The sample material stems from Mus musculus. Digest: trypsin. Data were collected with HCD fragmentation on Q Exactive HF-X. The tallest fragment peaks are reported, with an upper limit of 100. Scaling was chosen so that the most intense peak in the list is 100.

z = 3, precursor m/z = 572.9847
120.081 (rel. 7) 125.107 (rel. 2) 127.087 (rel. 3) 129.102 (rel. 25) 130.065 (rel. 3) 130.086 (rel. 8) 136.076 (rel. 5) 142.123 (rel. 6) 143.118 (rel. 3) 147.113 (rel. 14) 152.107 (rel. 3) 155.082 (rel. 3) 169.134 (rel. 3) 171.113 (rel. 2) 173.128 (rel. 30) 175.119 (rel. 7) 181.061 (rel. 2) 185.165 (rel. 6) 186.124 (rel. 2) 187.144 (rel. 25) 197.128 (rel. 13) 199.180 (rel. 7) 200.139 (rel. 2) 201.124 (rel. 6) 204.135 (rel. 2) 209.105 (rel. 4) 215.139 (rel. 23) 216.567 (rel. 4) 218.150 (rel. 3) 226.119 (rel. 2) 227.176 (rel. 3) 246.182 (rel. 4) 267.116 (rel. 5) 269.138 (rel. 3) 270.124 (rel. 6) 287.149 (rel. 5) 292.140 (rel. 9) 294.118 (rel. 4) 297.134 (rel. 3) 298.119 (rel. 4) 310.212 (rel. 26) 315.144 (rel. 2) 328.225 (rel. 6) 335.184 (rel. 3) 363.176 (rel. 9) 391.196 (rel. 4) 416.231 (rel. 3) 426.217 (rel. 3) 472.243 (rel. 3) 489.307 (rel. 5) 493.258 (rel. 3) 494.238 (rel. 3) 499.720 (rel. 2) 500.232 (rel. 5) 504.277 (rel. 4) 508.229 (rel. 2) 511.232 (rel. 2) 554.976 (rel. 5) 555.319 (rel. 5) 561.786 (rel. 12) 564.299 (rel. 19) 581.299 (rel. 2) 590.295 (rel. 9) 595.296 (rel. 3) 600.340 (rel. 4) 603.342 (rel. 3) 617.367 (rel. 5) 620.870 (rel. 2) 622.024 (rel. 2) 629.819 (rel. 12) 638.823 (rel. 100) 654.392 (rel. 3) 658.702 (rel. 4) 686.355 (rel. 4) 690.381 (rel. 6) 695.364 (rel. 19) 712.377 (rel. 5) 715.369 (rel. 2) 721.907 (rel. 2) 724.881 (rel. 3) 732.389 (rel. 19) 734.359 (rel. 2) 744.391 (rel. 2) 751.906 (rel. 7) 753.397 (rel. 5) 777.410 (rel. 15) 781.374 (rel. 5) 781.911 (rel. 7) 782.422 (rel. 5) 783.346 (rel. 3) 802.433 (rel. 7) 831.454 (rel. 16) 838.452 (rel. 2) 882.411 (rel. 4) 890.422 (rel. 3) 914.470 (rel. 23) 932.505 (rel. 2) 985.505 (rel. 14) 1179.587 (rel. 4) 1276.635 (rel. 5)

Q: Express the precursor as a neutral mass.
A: With 1.00728 as the proton mass, (m/z − 1.00728) × 3 = 1715.932 Da.

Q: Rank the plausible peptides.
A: LTLLPGHAHSSVLSER
Probability: 99%

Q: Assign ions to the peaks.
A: y1 175.119, y3 391.196, y4 504.277, y5 603.342, y6 690.381, y7 777.410, y8 914.470, y9 985.505, y9^2 493.258, y10^2 561.786, y11 1179.587, y11^2 590.295, y12 1276.635, y12^2 638.823, y13^2 695.364, y14^2 751.906, y15^2 802.433, b2 215.139, b3 328.225, y12-18^2 629.819, y13-18^2 686.355, b2-18 197.128, b3-18 310.212, a2 187.144, int PG-28 127.087, int PG 155.082, int LS-28 173.128, int LL-28 199.180, int LS 201.124, int HA 209.105, int LL 227.176, int PGH 292.140, int PGHA 363.176

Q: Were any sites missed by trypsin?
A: Zero.